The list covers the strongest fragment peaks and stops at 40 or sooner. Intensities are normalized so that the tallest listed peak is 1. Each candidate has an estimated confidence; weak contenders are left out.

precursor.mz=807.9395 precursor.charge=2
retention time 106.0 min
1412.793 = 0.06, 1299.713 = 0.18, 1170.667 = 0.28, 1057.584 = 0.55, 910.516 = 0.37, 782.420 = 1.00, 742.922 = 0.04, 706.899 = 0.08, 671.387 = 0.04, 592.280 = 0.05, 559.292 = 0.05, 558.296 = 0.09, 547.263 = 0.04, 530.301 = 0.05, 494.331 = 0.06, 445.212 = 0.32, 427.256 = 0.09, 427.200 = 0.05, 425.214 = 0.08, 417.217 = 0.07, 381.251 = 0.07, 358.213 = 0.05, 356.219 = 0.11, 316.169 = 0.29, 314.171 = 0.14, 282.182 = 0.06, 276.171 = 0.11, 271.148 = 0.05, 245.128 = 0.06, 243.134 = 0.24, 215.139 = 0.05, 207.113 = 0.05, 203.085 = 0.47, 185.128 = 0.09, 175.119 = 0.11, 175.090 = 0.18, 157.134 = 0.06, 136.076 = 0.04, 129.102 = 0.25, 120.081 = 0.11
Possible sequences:
1. MALELFKPFIYSR, probability 0.99
Mods: none; Mass error: +0.3 ppm; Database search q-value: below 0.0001; Protein's organism: Paracoccus denitrificans
Peak annotations: 120.081 = imm(F); 136.076 = imm(Y); 157.134 = int. AL-CO; 175.090 = a2; 175.119 = y1; 185.128 = int. AL; 203.085 = b2; 215.139 = int. LE-CO; 243.134 = int. LE; 245.128 = int. PF; 276.171 = int. FK; 314.171 = int. ALE; 316.169 = b3; 356.219 = int. LEL; 358.213 = int. PFI; 417.217 = a4; 425.214 = y3; 427.200 = b4-H2O; 427.256 = int. ALEL; 445.212 = b4; 530.301 = a5; 558.296 = b5; 706.899 = y11++; 782.420 = y6; 910.516 = y7; 1057.584 = y8; 1170.667 = y9; 1299.713 = y10; 1412.793 = y11

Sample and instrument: The sample under study is from Paracoccus denitrificans PD1222. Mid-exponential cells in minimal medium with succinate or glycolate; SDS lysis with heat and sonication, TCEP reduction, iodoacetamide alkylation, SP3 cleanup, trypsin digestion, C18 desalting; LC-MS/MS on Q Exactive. Recorded for this sample: strain: PD1222; material: cells; time: mid-exponential phase; extract: SDS lysate, tryptic peptides (SP3). Digestion: trypsin. Tandem mass spectra were obtained on Q Exactive.